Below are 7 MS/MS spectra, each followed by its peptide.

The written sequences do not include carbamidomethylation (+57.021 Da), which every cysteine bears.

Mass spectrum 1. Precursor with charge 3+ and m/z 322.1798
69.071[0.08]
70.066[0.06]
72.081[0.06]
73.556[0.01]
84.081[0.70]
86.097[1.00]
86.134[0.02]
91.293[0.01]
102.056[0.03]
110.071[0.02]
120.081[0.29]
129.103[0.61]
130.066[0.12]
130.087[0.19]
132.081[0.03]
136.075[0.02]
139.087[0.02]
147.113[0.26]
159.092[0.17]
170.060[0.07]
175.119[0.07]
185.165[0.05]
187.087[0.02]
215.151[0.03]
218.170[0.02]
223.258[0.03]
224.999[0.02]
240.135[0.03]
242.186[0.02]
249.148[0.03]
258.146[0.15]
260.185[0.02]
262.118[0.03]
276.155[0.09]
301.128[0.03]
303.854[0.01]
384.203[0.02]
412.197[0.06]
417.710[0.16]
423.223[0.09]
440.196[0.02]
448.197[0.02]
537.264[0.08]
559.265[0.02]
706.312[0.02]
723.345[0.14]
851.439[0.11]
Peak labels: 147.113 [y_1]; 276.155 [y_2]; 423.223 [y_3]; 537.264 [y_4]; 723.345 [y_5]; 851.439 [y_6]; 242.186 [b_2]; 129.103 [y_1-H2O]; 130.087 [y_1-NH3]; 258.146 [y_2-H2O]; 130.066 [y_2-NH3²⁺]; 706.312 [y_5-NH3]; 417.710 [y_6-NH3²⁺]; 262.118 [internal NF]; 301.128 [internal WN]; 448.197 [internal WNF]; 84.081 [imm(K-NH3)]; 86.097 [imm(L/I)]; 102.056 [imm(E)]; 120.081 [imm(F)]; 159.092 [imm(W)]
First choice: IKWNFEK (99%)
Mods: none
Chemical formula: C47H69N11O11
Precursor error: -0.2 ppm
Bonds covered: 6 of 6
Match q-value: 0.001
Order not fixed by the main ion series: none

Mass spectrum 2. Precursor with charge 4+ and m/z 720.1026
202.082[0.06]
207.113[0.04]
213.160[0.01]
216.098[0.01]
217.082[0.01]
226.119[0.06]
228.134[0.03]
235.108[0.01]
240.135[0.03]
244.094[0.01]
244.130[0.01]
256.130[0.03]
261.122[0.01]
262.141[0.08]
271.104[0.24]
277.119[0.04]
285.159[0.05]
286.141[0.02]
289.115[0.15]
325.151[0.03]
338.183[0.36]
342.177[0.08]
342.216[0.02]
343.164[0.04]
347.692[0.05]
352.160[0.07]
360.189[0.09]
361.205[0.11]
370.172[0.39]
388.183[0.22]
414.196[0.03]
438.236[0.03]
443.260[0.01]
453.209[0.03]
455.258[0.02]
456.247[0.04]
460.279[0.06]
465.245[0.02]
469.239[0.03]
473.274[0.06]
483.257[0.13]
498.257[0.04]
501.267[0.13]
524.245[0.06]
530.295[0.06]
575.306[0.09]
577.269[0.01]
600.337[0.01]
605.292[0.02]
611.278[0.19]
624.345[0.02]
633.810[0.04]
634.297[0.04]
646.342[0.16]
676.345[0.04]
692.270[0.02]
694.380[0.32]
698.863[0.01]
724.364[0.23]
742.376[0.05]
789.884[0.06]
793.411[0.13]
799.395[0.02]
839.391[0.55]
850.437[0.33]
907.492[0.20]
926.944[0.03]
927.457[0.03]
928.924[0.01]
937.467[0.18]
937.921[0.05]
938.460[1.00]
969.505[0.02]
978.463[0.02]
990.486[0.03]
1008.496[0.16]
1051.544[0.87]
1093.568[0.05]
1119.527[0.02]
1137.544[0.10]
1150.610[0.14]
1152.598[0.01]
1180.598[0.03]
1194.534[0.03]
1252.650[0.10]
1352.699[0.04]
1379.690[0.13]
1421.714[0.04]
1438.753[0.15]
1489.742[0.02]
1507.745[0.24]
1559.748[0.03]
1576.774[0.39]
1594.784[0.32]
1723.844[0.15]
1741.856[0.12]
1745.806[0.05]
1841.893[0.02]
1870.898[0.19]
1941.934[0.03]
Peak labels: 262.141 [y_2]; 361.205 [y_3]; 460.279 [y_4]; 575.306 [y_5]; 646.342 [y_6]; 793.411 [y_7]; 850.437 [y_8]; 937.467 [y_9]; 469.239 [y_9²⁺]; 1008.496 [y_10]; 342.216 [b_3]; 443.260 [b_4]; 530.295 [b_5]; 1137.544 [b_11]; 244.130 [y_2-H2O]; 990.486 [y_10-H2O]; 1119.527 [y_11-H2O]; 633.810 [y_12-H2O²⁺]; 634.297 [y_12-NH3²⁺]; 1594.784 [y_15-H2O]; 226.119 [b_2-NH3]; 724.364 [b_7-NH3]; 1489.742 [b_15-NH3]; 1576.774 [b_16-NH3]; 1723.844 [b_17-NH3]; 926.944 [b_18-NH3²⁺]; 216.098 [internal ASG]; 286.141 [internal TSP]; 370.172 [internal PNGT]
First choice: KNVTSPNGTTHAGLQSFEASGFADVVDK (90%)
Mods: none
Chemical formula: C124H193N35O44
Precursor error: -4.4 ppm
Bonds covered: 13 of 27
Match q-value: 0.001
Order not fixed by the main ion series: K1-V3, P6-H11, A12-E18, D27-K28

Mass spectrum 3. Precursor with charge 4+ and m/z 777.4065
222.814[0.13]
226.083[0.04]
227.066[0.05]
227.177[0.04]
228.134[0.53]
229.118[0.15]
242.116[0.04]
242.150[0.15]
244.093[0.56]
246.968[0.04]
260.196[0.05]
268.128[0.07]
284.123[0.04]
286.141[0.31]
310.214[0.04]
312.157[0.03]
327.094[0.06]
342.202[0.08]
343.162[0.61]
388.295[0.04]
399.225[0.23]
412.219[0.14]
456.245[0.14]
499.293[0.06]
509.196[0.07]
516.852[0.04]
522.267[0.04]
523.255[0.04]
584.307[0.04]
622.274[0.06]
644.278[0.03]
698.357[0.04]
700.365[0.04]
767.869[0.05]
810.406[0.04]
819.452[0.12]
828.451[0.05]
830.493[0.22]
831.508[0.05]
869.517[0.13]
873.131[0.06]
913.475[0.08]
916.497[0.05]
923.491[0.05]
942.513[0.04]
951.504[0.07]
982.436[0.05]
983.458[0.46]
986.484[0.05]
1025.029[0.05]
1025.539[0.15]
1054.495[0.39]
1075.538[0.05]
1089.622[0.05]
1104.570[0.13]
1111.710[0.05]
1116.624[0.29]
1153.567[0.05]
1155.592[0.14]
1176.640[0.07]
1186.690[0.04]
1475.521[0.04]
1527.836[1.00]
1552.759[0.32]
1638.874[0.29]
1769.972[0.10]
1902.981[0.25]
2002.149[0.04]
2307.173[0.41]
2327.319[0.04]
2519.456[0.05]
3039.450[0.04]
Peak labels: 260.196 [y_2]; 388.295 [y_3]; 1089.622 [y_10]; 1176.640 [y_11]; 951.504 [y_18²⁺]; 1025.029 [y_19²⁺]; 873.131 [y_25³⁺]; 244.093 [b_2]; 343.162 [b_3]; 700.365 [b_6]; 1769.972 [y_16-H2O]; 942.513 [y_18-H2O²⁺]; 226.083 [b_2-H2O]; 227.066 [b_2-NH3]
First choice: DQVFPLVTGTFGGVDFLHSVTGEVTDKLK (90%)
Mods: none
Chemical formula: C142H220N34O44
Precursor error: -1.7 ppm
Bonds covered: 10 of 28
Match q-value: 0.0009
Order not fixed by the main ion series: D1-Q2, P5-L6, V7-T10, G12-H18, V20-D26, L28-K29

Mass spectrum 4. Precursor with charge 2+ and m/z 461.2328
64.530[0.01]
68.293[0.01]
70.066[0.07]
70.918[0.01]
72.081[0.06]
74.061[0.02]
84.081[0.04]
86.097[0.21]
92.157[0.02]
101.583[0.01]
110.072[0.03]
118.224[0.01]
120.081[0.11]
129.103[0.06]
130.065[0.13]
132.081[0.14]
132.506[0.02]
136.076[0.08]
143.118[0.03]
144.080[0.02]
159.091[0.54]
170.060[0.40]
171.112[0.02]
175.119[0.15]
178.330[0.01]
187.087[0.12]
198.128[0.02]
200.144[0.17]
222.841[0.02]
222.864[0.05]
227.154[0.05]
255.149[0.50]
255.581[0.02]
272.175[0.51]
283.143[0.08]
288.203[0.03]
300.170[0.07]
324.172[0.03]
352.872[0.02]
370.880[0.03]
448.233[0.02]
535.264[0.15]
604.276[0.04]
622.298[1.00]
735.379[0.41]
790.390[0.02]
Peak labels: 175.119 [y_1]; 288.203 [y_2]; 448.233 [y_3]; 535.264 [y_4]; 622.298 [y_5]; 735.379 [y_6]; 300.170 [b_2]; 272.175 [a_2]; 86.097 [imm(L/I)]; 159.091 [imm(W)]
First choice: WLSSCLR (99%)
Mods: only the fixed ones
Chemical formula: C40H64N12O11S
Precursor error: -3.0 ppm
Bonds covered: 6 of 6
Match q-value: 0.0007
Order not fixed by the main ion series: none

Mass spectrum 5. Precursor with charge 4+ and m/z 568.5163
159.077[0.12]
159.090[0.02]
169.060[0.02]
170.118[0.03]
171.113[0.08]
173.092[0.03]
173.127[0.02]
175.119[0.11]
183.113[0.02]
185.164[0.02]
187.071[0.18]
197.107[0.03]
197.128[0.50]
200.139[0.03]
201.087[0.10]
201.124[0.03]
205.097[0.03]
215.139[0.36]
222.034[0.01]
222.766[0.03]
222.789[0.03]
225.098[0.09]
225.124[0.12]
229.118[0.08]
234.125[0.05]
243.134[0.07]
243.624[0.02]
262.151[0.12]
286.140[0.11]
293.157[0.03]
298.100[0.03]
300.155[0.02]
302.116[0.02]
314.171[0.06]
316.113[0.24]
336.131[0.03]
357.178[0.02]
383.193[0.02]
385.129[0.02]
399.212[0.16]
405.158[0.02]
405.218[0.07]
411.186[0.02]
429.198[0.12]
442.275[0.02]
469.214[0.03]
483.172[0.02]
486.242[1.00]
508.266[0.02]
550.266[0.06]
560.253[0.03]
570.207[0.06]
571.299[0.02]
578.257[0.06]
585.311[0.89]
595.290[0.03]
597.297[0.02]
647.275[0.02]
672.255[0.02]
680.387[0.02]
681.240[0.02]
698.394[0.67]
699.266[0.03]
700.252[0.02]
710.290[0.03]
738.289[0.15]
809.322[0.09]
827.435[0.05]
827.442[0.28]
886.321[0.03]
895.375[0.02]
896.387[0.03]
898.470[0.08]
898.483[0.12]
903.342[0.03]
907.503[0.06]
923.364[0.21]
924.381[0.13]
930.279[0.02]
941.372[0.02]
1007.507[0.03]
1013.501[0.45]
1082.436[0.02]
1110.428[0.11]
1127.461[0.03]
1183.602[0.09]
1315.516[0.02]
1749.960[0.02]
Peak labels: 175.119 [y_1]; 262.151 [y_2]; 399.212 [y_3]; 486.242 [y_4]; 243.624 [y_4²⁺]; 585.311 [y_5]; 293.157 [y_5²⁺]; 698.394 [y_6]; 827.435 [y_7]; 898.470 [y_8]; 1013.501 [y_9]; 1183.602 [y_11]; 243.134 [b_2]; 941.372 [b_8]; 469.214 [y_4-NH3]; 680.387 [y_6-H2O]; 405.218 [y_7-H2O²⁺]; 225.124 [b_2-H2O]; 578.257 [b_5-H2O]; 738.289 [b_6-H2O]; 809.322 [b_7-H2O]; 923.364 [b_8-H2O]; 1127.461 [b_10-H2O]; 215.139 [a_2]; 159.077 [internal DA-CO]; 171.113 [internal GL]; 173.092 [internal AE-CO]; 187.071 [internal DA]; 201.087 [internal AE]; 201.124 [internal LD-CO]; 205.097 [internal FG]; 225.098 [internal SH]; 229.118 [internal LD]; 286.140 [internal GLD]; 298.100 [internal DAE-H2O]; 300.155 [internal LDA]; 314.171 [internal AEL]; 316.113 [internal DAE]; 357.178 [internal GLDA]; 385.129 [internal SHC]; 429.198 [internal LDAE]; 483.172 [internal HCAN]
First choice: EIESHCANFGLDAELVSHSR (99%)
Mods: only the fixed ones
Chemical formula: C95H147N29O34S
Precursor error: -1.1 ppm
Bonds covered: 12 of 19
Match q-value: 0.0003
Order not fixed by the main ion series: E1-I2, E3-N8, G10-L11

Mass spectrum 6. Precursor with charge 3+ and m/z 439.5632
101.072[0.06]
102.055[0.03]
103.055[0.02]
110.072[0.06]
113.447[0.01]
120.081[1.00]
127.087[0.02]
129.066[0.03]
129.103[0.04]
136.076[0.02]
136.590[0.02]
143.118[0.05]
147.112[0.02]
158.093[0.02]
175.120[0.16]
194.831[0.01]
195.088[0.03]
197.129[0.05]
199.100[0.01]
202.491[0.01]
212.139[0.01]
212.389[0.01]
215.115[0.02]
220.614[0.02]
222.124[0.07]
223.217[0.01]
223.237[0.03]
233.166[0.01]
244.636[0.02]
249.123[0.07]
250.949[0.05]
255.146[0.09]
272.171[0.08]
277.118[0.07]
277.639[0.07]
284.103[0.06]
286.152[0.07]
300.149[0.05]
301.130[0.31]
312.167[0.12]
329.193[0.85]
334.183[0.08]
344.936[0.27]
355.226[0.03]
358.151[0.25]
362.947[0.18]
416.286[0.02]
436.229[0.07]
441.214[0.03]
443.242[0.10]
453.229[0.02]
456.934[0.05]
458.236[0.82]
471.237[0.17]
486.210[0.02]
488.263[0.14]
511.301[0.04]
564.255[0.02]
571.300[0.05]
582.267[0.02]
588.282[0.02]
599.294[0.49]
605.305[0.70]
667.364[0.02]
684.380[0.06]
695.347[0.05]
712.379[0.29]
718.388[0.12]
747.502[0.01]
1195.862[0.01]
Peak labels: 175.120 [y_1]; 272.171 [y_2]; 136.590 [y_2²⁺]; 329.193 [y_3]; 458.236 [y_4]; 605.305 [y_5]; 718.388 [y_6]; 301.130 [b_2]; 358.151 [b_3]; 471.237 [b_4]; 599.294 [b_5]; 300.149 [b_5²⁺]; 712.379 [b_6]; 158.093 [y_1-NH3]; 255.146 [y_2-NH3]; 312.167 [y_3-NH3]; 441.214 [y_4-NH3]; 220.614 [y_4-H2O²⁺]; 588.282 [y_5-NH3]; 453.229 [b_4-H2O]; 582.267 [b_5-NH3]; 695.347 [b_6-NH3]; 443.242 [a_4]; 571.300 [a_5]; 684.380 [a_6]; 195.088 [internal HG]; 249.123 [internal FE-CO]; 277.118 [internal FE]; 436.229 [internal HGIQ]; 101.072 [imm(Q)]; 102.055 [imm(E)]; 110.072 [imm(H)]; 120.081 [imm(F)]; 136.076 [imm(Y)]
First choice: YHGIQIFEGPR (99%)
Mods: none
Chemical formula: C61H89N17O16
Precursor error: +0.3 ppm
Bonds covered: 9 of 10
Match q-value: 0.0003
Order not fixed by the main ion series: Y1-H2

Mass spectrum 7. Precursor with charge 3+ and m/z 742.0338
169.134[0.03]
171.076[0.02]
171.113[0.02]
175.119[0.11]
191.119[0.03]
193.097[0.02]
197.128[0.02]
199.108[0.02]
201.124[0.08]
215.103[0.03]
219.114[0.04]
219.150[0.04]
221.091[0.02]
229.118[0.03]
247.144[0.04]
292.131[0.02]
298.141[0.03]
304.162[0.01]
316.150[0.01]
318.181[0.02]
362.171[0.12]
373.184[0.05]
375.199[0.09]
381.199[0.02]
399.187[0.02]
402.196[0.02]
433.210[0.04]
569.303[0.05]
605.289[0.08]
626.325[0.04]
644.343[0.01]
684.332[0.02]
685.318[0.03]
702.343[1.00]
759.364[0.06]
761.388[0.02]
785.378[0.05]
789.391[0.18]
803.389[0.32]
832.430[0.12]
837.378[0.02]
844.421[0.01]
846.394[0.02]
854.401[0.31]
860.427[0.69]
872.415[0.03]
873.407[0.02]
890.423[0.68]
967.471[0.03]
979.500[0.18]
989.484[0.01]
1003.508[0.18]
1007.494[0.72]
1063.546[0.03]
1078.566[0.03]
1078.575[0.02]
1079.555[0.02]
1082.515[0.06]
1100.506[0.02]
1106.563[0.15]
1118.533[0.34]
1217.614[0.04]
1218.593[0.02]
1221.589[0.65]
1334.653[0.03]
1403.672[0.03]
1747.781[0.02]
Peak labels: 175.119 [y_1]; 304.162 [y_2]; 375.199 [y_3]; 605.289 [y_5]; 702.343 [y_6]; 803.389 [y_7]; 402.196 [y_7²⁺]; 890.423 [y_8]; 1003.508 [y_9]; 1118.533 [y_10]; 373.184 [b_3]; 569.303 [b_5]; 626.325 [b_6]; 789.391 [b_7]; 860.427 [b_8]; 1007.494 [b_9]; 1106.563 [b_10]; 1221.589 [b_11]; 684.332 [y_6-H2O]; 685.318 [y_6-NH3]; 785.378 [y_7-H2O]; 872.415 [y_8-H2O]; 989.484 [b_9-H2O]; 832.430 [a_8]; 979.500 [a_9]; 1078.566 [a_10]; 169.134 [internal PV-CO]; 171.113 [internal TP-CO]; 191.119 [internal AF-CO]; 193.097 [internal GY-CO]; 197.128 [internal PV]; 199.108 [internal TP]; 201.124 [internal LS]; 215.103 [internal VD]; 219.114 [internal AF]; 219.150 [internal FV-CO]; 221.091 [internal GY]; 229.118 [internal DL]; 247.144 [internal FV]; 292.131 [internal GYA]; 298.141 [internal DLS-H2O]; 316.150 [internal DLS]; 318.181 [internal AFV]; 362.171 [internal FVD]; 399.187 [internal PTEA]; 433.210 [internal AFVD]
First choice: TDRPVGYAFVDLSTPTEAER (99%)
Mods: none
Chemical formula: C97H150N26O34
Precursor error: -0.5 ppm
Bonds covered: 15 of 19
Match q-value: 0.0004
Order not fixed by the main ion series: T1-R3, P4-V5, T16-E17

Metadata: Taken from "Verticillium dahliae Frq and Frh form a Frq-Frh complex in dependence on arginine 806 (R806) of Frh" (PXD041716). Organism: Verticillium dahliae JR2. Cleavage enzyme: trypsin. Instrument used: Q Exactive HF. Peaks come from MaxQuant's processed lists, in which most multiply charged fragments are given as 1+.